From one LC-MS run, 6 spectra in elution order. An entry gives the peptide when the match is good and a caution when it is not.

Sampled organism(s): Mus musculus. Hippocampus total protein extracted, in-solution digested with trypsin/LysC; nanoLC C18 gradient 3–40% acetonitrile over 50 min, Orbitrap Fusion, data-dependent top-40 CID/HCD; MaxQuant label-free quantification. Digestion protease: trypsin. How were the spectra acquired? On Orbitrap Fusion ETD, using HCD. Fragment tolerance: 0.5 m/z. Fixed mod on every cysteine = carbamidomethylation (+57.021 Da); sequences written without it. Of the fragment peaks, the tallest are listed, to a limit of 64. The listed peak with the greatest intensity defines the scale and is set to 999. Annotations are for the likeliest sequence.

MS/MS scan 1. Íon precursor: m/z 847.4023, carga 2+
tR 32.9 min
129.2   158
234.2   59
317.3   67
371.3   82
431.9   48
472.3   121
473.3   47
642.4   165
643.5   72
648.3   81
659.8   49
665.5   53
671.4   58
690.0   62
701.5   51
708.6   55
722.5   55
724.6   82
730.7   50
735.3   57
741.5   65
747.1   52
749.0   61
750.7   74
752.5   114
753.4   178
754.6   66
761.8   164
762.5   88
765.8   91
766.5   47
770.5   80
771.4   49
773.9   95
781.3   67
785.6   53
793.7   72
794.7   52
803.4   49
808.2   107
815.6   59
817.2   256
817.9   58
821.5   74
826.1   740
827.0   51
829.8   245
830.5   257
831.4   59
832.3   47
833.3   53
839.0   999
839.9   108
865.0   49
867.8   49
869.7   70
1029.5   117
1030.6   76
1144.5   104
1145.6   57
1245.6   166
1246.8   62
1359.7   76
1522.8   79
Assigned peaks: 234.2 (y2 +SK), 371.3 (y3 +H), 472.3 (y4 +T), 642.4 (y6 +GL), 770.5 (y7 +Q), 1029.5 (y9 +CV), 1144.5 (y10 +D), 1245.6 (y11 +T), 1359.7 (y12 +N), 1522.8 (y13 +Y), 761.8 (y13^2), 129.2 (y1-H2O), 753.4 (y7-NH3), 317.3 (b2-H2O), 648.3 (b5-NH3), 473.3 (y4 iso1), 643.5 (y6 iso1), 771.4 (y7 iso1), 1030.6 (y9 iso1), 1145.6 (y10 iso1), 1246.8 (y11 iso1)
Putative peptide: (carb)-KYNTDCVQGLTHSK, probability 90%
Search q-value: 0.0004; Species: Mus musculus

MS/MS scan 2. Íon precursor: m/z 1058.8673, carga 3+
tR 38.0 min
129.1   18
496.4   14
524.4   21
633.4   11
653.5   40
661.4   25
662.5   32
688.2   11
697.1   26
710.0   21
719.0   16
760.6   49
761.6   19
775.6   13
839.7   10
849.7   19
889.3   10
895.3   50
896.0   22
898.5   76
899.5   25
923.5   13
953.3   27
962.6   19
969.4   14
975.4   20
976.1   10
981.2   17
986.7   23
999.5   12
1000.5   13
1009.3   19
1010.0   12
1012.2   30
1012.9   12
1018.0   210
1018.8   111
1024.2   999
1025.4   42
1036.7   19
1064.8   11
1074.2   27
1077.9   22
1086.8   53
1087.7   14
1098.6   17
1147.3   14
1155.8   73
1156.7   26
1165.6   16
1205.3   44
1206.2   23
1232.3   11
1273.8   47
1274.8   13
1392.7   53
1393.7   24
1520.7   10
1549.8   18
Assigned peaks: 697.1 (b12^2)
Putative peptide: QLFHPEQLITGKEDAANN(deam)YARGHYTIGK at M+2, probability 20%; alternatively QLFHPEQLITGKEDAAN(deam)NYARGHYTIGK at M+2, probability 15%; alternatively QLFHPEQ(deam)LITGKEDAANNYARGHYTIGK at M+2, probability 10%

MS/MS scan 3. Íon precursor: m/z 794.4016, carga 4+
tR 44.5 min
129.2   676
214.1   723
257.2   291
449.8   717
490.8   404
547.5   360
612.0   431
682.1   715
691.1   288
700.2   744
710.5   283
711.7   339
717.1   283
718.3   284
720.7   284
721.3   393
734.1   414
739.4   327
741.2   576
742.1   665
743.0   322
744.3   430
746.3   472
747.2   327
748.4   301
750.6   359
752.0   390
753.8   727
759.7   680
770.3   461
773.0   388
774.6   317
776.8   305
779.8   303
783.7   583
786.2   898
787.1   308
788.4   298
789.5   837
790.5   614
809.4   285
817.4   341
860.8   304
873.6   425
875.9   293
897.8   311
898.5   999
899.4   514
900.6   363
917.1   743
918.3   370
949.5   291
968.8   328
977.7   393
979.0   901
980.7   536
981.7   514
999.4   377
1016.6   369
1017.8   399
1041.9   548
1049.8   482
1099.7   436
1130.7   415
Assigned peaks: no assignments
Putative peptide: unassigned

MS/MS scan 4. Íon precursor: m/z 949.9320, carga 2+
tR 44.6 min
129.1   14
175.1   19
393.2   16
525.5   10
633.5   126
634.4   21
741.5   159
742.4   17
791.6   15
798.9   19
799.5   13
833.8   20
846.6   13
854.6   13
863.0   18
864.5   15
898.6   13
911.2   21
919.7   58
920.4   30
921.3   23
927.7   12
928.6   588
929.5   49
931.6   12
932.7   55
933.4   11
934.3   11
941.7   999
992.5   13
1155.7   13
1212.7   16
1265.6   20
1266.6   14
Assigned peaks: 393.2 (y3 +AFR), 920.4 (y7), 1265.6 (y10 +SEE), 633.5 (y10^2), 741.5 (y12^2 +TD), 1266.6 (y10 iso1)
Putative peptide: (carb)-MKDTDSEEEIREAFR, probability 85%
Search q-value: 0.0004

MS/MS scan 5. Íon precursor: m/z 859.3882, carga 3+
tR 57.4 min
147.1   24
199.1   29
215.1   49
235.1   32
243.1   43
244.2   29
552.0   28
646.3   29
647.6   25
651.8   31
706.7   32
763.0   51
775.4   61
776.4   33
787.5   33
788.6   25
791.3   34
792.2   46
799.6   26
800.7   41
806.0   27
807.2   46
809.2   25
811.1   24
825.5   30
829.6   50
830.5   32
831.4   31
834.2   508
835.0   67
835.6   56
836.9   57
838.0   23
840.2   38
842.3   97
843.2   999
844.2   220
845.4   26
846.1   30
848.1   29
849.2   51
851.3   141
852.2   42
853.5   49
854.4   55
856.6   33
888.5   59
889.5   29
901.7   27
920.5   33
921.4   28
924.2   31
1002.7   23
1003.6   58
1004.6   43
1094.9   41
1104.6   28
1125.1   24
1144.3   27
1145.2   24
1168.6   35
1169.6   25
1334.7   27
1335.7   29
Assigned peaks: no assignments
Putative peptide: no reliable match

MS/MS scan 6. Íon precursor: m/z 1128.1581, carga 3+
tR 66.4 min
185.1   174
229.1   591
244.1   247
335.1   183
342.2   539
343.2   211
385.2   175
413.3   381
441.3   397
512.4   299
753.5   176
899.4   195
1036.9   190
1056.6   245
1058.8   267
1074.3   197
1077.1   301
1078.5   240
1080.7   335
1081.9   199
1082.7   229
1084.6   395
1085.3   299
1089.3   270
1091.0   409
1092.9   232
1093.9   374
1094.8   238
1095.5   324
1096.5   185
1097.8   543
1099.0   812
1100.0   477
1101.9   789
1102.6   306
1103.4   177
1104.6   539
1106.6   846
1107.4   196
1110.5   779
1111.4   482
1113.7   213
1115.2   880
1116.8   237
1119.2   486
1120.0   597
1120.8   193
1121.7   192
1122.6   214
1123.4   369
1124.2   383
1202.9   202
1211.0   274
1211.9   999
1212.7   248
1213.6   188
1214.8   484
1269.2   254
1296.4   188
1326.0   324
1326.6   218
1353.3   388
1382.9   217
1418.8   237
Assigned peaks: 335.1 (y2 +CR), 753.5 (y6), 441.3 (y7^2 +K), 1056.6 (y17^2), 1296.4 (y21^2), 244.1 (b2 +NE), 1418.8 (b12), 1093.9 (b18^2), 1122.6 (p-H2O^3)
Putative peptide: NESCSVNYTTDFIYQ(deam)LYSEEGKGVFDCR, probability 35%; alternatively NESCSVN(deam)YTTDFIYQLYSEEGKGVFDCR, probability 15%
The doubt is over which residue is modified.